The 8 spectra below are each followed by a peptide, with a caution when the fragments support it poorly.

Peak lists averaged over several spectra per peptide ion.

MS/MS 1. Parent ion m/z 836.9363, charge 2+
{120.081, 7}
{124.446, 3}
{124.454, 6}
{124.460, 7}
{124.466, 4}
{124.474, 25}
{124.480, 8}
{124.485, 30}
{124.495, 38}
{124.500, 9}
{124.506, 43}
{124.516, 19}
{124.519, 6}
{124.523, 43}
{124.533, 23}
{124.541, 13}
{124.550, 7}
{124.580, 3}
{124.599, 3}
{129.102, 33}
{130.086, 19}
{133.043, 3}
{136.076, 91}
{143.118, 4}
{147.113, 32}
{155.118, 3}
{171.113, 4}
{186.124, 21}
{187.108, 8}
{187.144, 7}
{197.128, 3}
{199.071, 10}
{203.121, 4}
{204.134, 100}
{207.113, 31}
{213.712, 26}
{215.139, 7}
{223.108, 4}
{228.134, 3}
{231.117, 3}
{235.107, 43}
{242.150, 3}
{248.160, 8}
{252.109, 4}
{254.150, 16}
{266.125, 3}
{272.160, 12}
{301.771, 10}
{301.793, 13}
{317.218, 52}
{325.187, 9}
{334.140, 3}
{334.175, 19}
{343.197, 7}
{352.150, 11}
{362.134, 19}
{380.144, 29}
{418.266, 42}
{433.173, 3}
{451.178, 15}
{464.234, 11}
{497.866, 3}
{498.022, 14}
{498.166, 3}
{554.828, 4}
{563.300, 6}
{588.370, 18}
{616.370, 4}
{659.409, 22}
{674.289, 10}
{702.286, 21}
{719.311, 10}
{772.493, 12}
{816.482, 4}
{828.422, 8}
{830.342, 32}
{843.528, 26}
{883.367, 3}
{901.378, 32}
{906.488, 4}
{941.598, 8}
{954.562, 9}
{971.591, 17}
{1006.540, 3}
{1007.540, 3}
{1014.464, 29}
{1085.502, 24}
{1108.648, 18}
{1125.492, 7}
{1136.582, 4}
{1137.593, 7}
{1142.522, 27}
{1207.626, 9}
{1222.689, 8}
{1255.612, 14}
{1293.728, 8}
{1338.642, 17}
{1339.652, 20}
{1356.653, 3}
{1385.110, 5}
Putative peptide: [+42.0106]-SSYANHQALAGLTLGK
Match probability: 0.99
Runners-up: none
Monoisotopic mass: 1671.8580 Da | Source protein: NADPH-dependent 7-cyano-7-deazaguanine reductase (queF, Q46920) | Residues the ladder does not order: S1-Y3
Marked peaks:
| m/z | ion |
|---|---|
| 129.102 | y1-H2O |
| 130.086 | y1-NH3 |
| 136.076 | imm Y |
| 143.118 | internal GL-CO |
| 147.113 | y1 |
| 171.113 | internal GL |
| 186.124 | y2-H2O |
| 187.108 | y2-NH3 |
| 187.144 | internal LT-CO |
| 197.128 | internal LT-H2O |
| 199.071 | b2-H2O |
| 204.134 | y2 |
| 207.113 | internal YA-CO |
| 215.139 | internal LT |
| 235.107 | internal YA |
| 242.150 | internal LAG |
| 252.109 | internal NH |
| 254.150 | internal GLT-H2O |
| 266.125 | internal HQ |
| 272.160 | internal GLT |
| 317.218 | y3 |
| 343.197 | internal AGLT |
| 352.150 | a3 |
| 362.134 | b3-H2O |
| 380.144 | b3 |
| 418.266 | y4 |
| 433.173 | b4-H2O |
| 451.178 | b4 |
| 554.828 | y11++ |
| 588.370 | y6 |
| 659.409 | y7 |
| 674.289 | a6 |
| 702.286 | b6 |
| 772.493 | y8 |
| 828.422 | precursor-NH3++ |
| 830.342 | b7 |
| 843.528 | y9 |
| 883.367 | b8-H2O |
| 901.378 | b8 |
| 954.562 | y10-NH3 |
| 971.591 | y10 |
| 1014.464 | b9 |
| 1085.502 | b10 |
| 1108.648 | y11 |
| 1125.492 | b11-NH3 |
| 1142.522 | b11 |
| 1222.689 | y12 |
| 1255.612 | b12 |
| 1293.728 | y13 |
| 1338.642 | b13-H2O |
| 1339.652 | b13-H2O iso1 |
| 1356.653 | b13 |

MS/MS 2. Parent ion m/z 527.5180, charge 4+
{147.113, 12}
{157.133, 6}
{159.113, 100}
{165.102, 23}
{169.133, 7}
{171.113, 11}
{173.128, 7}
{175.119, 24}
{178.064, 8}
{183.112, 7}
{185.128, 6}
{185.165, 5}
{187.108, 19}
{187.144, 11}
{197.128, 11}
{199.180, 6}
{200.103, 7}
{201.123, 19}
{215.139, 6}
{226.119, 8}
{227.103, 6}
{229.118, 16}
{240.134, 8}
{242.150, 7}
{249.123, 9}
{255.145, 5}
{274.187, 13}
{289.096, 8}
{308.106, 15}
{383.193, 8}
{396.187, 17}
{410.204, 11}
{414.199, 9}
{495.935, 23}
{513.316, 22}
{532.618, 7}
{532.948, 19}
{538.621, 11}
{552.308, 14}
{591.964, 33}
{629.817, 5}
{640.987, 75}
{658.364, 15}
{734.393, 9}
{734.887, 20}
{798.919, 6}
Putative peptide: SVFC[+57.0215]QPLGDRYRDQLPR
Match probability: 0.90
Runners-up: none
Monoisotopic mass: 2106.0429 Da | Source protein: Inorganic triphosphatase (ygiF, P30871) | Residues the ladder does not order: S1-V2, P6-D9, R10-D13, Q14-P16
Marked peaks:
| m/z | ion |
|---|---|
| 159.113 | a2 |
| 171.113 | internal LG |
| 175.119 | y1 |
| 187.108 | b2 |
| 226.119 | internal QP |
| 242.150 | internal QL |
| 255.145 | y2-NH3 |
| 289.096 | internal C[+57.0215]Q |
| 308.106 | internal FC[+57.0215] |
| 383.193 | internal PLGD |
| 495.935 | y12+++ |
| 513.316 | y4 |
| 538.621 | y13+++ |
| 552.308 | y8++ |
| 591.964 | y14+++ |
| 629.817 | y10-NH3++ |
| 640.987 | y15+++ |
| 734.393 | y12-H2O++ |
| 734.887 | y12-NH3++ |
| 798.919 | y13-NH3++ |

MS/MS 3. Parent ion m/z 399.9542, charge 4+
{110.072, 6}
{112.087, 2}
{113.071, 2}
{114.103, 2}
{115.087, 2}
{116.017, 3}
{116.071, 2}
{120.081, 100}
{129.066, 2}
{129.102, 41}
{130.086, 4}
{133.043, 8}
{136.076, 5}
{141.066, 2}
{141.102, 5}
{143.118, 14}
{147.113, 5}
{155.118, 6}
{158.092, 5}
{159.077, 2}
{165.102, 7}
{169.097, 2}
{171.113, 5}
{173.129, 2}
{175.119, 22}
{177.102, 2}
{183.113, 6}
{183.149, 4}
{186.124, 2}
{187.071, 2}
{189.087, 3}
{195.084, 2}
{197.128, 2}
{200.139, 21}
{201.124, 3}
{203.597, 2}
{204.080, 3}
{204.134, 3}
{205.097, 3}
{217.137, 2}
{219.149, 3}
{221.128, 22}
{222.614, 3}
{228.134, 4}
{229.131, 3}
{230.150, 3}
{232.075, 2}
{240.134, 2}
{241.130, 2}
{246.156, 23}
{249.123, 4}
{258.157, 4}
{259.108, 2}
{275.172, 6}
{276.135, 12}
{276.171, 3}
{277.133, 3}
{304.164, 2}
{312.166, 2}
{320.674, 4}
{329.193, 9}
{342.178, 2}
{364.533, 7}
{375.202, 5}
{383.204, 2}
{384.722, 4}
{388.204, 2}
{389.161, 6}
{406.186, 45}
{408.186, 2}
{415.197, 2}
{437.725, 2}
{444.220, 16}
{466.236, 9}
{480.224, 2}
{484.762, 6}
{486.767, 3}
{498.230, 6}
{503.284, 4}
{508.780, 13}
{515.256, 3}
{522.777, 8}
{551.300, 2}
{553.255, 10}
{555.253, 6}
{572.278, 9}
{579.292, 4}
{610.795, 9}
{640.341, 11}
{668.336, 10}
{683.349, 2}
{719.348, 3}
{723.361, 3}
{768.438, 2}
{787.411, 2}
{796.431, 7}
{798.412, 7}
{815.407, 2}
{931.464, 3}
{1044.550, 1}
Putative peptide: TFKPERDGLFC[+57.0215]AR
Match probability: 0.99
Runners-up: none
Monoisotopic mass: 1595.7878 Da | Source protein: DNA-directed RNA polymerase subunit beta' (rpoC, P0A8T7) | Residues the ladder does not order: T1-F2, P4-D7
Marked peaks:
| m/z | ion |
|---|---|
| 112.087 | imm R-NH3 |
| 120.081 | imm F |
| 133.043 | imm C(cam) |
| 143.118 | internal GL-CO |
| 158.092 | y1-NH3 |
| 171.113 | internal GL |
| 175.119 | y1 |
| 195.084 | y3-NH3++ |
| 203.597 | y3++ |
| 204.080 | internal C[+57.0215]A-CO |
| 221.128 | a2 |
| 229.131 | y2-NH3 |
| 232.075 | internal C[+57.0215]A |
| 246.156 | y2 |
| 249.123 | b2 |
| 276.171 | internal FK |
| 277.133 | y4++ |
| 383.204 | internal PER |
| 389.161 | y3-NH3 |
| 406.186 | y3 |
| 437.725 | b7++ |
| 466.236 | b8++ |
| 498.230 | internal PERD |
| 522.777 | b9++ |
| 553.255 | y4 |
| 555.253 | internal PERDG |
| 610.795 | y10++ |
| 668.336 | internal PERDGL |
| 723.361 | y6 |
| 931.464 | b8 |
| 1044.550 | b9 |

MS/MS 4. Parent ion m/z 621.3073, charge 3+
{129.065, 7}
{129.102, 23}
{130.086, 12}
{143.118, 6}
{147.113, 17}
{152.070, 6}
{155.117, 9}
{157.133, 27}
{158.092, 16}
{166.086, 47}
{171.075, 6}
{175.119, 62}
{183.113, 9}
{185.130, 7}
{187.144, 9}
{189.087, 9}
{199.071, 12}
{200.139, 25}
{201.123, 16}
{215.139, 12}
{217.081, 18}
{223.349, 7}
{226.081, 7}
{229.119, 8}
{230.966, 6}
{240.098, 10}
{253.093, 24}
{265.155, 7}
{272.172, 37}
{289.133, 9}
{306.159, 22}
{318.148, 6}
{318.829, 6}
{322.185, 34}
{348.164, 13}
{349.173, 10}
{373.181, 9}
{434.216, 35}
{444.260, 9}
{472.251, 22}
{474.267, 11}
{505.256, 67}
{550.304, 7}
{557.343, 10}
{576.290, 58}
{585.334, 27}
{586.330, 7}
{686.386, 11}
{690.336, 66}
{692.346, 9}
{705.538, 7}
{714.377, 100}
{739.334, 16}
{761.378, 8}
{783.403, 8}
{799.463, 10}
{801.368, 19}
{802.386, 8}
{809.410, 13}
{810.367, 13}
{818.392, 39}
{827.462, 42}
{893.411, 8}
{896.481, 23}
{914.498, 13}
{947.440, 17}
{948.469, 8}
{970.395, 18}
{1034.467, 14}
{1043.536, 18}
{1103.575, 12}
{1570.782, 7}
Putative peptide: SREVIELSEQN[+0.9840]AAQMR
Match probability: 0.90
Runners-up: SREVIELSEQ[+0.9840]NAAQMR (prob. 0.10)
The site of the modification is ambiguous.
Monoisotopic mass: 1860.9000 Da | Source protein: Glutathione import ATP-binding protein GsiA (gsiA, P75796) | Residues the ladder does not order: S1-E3, Q10-N11
Marked peaks for the leading candidate:
| m/z | ion |
|---|---|
| 158.092 | y1-NH3 |
| 175.119 | y1 |
| 183.113 | internal LS-H2O |
| 189.087 | internal SE-CO |
| 199.071 | internal SE-H2O |
| 201.123 | internal LS |
| 217.081 | internal SE |
| 229.119 | internal EV |
| 289.133 | y2-NH3 |
| 306.159 | y2 |
| 373.181 | b3 |
| 434.216 | y3 |
| 444.260 | a4 |
| 472.251 | b4 |
| 505.256 | y4 |
| 557.343 | a5 |
| 576.290 | y5 |
| 585.334 | b5 |
| 586.330 | b5 iso1 |
| 686.386 | a6 |
| 714.377 | b6 |
| 799.463 | a7 |
| 827.462 | b7 |
| 896.481 | b8-H2O |
| 914.498 | b8 |
| 1043.536 | b9 |

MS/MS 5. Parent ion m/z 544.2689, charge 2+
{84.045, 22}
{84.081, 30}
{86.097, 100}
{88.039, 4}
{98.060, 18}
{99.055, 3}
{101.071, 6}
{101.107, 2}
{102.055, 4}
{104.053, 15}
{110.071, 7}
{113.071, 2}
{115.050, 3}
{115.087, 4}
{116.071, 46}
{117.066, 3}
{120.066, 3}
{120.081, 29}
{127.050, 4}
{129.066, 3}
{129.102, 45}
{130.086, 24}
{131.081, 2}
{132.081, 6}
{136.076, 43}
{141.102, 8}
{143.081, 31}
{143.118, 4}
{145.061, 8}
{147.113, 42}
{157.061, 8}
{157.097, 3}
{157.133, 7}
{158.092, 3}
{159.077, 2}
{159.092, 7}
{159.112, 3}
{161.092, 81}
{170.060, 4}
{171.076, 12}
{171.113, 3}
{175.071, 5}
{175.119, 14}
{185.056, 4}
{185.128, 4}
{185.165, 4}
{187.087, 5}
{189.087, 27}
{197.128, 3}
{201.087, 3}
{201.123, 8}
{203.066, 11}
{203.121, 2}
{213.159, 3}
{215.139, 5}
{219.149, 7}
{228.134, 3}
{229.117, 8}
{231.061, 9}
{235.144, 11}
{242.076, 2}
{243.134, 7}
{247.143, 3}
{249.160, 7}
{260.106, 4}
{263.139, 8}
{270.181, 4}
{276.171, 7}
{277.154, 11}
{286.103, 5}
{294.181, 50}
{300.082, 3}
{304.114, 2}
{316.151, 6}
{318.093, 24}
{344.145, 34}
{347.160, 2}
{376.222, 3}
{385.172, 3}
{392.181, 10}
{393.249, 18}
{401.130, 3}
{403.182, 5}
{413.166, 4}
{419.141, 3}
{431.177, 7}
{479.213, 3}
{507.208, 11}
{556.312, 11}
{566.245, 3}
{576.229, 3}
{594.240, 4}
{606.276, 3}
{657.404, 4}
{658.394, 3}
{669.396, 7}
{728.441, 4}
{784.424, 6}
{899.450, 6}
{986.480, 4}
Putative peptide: TSDDLYVFK
Match probability: 0.99
Runners-up: none
Monoisotopic mass: 1086.5233 Da | Residues the ladder does not order: none
Marked peaks:
| m/z | ion |
|---|---|
| 84.081 | imm K-NH3 |
| 86.097 | imm L/I |
| 88.039 | imm D |
| 101.107 | imm K |
| 120.081 | imm F |
| 129.102 | y1-H2O |
| 130.086 | y1-NH3 |
| 136.076 | imm Y |
| 147.113 | y1 |
| 161.092 | a2 |
| 171.076 | b2-H2O |
| 175.071 | internal SD-CO |
| 185.056 | internal SD-H2O |
| 189.087 | b2 |
| 201.123 | internal DL-CO |
| 203.066 | internal SD |
| 219.149 | internal VF-CO |
| 229.117 | internal DL |
| 231.061 | internal DD |
| 235.144 | internal YV-CO |
| 247.143 | internal VF |
| 263.139 | internal YV |
| 276.171 | y2-H2O |
| 277.154 | y2-NH3 |
| 286.103 | b3-H2O |
| 294.181 | y2 |
| 300.082 | internal SDD-H2O |
| 304.114 | b3 |
| 318.093 | internal SDD |
| 344.145 | internal DDL |
| 376.222 | y3-NH3 |
| 392.181 | internal DLY |
| 393.249 | y3 |
| 401.130 | b4-H2O |
| 419.141 | b4 |
| 431.177 | internal SDDL |
| 507.208 | internal DDLY |
| 556.312 | y4 |
| 669.396 | y5 |
| 784.424 | y6 |
| 899.450 | y7 |
| 986.480 | y8 |

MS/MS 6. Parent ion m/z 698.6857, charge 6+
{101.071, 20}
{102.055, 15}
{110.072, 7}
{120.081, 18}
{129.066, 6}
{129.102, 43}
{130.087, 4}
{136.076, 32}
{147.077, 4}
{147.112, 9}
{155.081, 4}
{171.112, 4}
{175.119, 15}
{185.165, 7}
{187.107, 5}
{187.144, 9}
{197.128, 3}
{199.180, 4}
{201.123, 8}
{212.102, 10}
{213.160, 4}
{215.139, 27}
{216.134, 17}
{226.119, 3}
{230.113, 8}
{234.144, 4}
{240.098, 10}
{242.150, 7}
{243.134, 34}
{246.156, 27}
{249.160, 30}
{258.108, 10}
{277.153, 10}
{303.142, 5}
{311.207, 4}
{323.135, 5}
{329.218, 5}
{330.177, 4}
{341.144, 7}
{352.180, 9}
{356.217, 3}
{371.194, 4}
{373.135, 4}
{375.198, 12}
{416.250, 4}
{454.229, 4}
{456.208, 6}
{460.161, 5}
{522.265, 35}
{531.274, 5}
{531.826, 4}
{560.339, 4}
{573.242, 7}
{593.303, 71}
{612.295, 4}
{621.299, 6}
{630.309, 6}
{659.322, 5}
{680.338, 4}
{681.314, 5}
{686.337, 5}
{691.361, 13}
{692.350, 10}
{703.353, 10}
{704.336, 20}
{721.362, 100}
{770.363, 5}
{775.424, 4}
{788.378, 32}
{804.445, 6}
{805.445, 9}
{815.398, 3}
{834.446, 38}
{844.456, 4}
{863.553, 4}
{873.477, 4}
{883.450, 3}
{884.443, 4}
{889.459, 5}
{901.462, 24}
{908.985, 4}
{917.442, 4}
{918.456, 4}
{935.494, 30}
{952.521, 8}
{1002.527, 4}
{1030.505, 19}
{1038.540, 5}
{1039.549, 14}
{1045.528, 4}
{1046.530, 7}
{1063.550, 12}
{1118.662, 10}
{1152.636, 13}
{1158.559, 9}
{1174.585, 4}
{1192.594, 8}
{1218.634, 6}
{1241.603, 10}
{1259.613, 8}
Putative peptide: TTTADAFNQFLDQSGVNQRIYELLDKTDIDDVTQLAK
Match probability: 0.60
Runners-up: none
Marked peaks:
| m/z | ion |
|---|---|
| 101.071 | imm Q |
| 102.055 | imm E |
| 120.081 | imm F |
| 129.102 | y1-H2O |
| 130.087 | y1-NH3 |
| 136.076 | imm Y |
| 147.112 | y1 |
| 201.123 | y2-NH3 |
| 375.198 | b4 |
| 560.339 | y5 |
| 844.456 | y15++ |
| 889.459 | y8 |
| 908.985 | y16++ |
| 1002.527 | y9 |
| 1038.540 | y18-NH3++ |
| 1218.634 | y11 |
| 1241.603 | b22-H2O++ |

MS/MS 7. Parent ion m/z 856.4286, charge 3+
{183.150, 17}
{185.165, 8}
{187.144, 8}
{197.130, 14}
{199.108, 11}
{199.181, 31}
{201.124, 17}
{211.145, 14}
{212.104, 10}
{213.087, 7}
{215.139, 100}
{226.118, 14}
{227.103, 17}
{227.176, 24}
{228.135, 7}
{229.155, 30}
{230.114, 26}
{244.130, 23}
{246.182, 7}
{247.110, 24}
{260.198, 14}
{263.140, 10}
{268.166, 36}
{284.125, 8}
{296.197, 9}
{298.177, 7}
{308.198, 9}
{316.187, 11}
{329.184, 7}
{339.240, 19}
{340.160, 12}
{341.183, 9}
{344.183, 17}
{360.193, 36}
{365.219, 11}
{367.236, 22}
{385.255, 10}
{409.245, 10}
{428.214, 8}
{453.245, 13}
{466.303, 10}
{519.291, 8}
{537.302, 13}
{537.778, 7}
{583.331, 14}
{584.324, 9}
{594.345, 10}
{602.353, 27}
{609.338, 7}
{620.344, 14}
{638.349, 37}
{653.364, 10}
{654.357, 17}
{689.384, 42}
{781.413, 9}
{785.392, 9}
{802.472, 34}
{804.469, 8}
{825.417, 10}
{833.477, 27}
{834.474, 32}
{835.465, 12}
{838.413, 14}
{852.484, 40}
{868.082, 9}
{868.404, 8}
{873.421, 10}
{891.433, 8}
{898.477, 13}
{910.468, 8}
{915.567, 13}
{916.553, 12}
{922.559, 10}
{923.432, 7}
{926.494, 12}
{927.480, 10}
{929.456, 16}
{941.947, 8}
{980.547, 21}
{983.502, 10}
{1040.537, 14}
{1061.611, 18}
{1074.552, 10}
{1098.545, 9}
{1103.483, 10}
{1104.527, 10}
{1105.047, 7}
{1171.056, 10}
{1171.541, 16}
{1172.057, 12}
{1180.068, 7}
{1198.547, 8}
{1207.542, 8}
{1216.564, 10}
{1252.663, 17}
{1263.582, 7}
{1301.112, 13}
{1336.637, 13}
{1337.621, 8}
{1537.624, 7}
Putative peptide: STLGHQYDNSLVSNAFGFLRLPM
Match probability: 0.90
Runners-up: none
Monoisotopic mass: 2566.2638 Da | Source protein: Agmatinase (speB, P60651) | Residues the ladder does not order: S1-G4, H5-S10, N14-A15, G17-R20, P22-M23
Marked peaks:
| m/z | ion |
|---|---|
| 247.110 | y2 |
| 341.183 | b4-H2O |
| 360.193 | y3 |
| 583.331 | y10++ |
| 785.392 | b15-H2O++ |
| 833.477 | y7 |
| 980.547 | y8 |
| 1103.483 | b10 |
| 1104.527 | b20++ |
| 1105.047 | y19++ |
| 1198.547 | b11-H2O |
| 1216.564 | b11 |
| 1252.663 | y11 |

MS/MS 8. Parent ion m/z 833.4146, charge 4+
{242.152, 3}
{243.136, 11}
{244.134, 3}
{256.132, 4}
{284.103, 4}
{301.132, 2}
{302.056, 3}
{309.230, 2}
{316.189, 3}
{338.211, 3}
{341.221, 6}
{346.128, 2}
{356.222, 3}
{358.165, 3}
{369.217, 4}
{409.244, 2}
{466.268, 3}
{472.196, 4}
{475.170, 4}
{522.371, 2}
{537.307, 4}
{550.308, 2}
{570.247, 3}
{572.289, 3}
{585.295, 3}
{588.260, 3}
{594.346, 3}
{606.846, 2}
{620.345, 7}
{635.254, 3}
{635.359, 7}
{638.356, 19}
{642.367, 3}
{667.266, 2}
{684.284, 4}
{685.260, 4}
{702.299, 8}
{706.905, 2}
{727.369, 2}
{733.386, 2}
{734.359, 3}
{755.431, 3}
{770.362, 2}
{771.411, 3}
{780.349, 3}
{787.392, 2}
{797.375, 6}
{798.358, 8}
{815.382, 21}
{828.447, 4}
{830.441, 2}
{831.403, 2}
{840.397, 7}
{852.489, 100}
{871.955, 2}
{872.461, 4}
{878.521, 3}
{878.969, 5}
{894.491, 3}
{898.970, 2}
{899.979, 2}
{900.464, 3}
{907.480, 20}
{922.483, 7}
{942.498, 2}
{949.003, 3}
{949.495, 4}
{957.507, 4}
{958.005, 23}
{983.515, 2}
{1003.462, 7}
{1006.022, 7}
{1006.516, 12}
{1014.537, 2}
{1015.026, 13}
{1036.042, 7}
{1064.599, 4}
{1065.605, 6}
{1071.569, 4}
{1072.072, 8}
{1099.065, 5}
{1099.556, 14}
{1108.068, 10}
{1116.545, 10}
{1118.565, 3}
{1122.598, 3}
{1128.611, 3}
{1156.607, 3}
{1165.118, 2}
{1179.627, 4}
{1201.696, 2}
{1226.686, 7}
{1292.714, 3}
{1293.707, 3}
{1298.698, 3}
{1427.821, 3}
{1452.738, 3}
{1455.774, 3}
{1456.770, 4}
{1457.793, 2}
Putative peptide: TPGIPMNEYIWNTGTNSRPQQLFIYFSR
Match probability: 0.99
Runners-up: none
Monoisotopic mass: 3329.6292 Da | Residues the ladder does not order: T1-G3, M6-E8, S17-R18, P19-I24, Y25-R28
Marked peaks:
| m/z | ion |
|---|---|
| 256.132 | b3 |
| 341.221 | a4 |
| 369.217 | b4 |
| 466.268 | b5 |
| 472.196 | internal PMNE |
| 537.307 | internal LFIY |
| 572.289 | y4 |
| 635.254 | internal PMNEY |
| 771.411 | y12++ |
| 828.447 | y13++ |
| 840.397 | b8 |
| 878.969 | y14++ |
| 898.970 | y15-NH3++ |
| 907.480 | y15++ |
| 949.003 | y16-H2O++ |
| 949.495 | y16-NH3++ |
| 958.005 | y16++ |
| 1003.462 | b9 |
| 1006.022 | y17-H2O++ |
| 1006.516 | y17-NH3++ |
| 1015.026 | y17++ |
| 1099.065 | y18-H2O++ |
| 1108.068 | y18++ |
| 1116.545 | b10 |
| 1298.698 | y10 |
| 1452.738 | b25-H2O++ |

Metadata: This sample is of Escherichia coli origin. Dissociation method: HCD.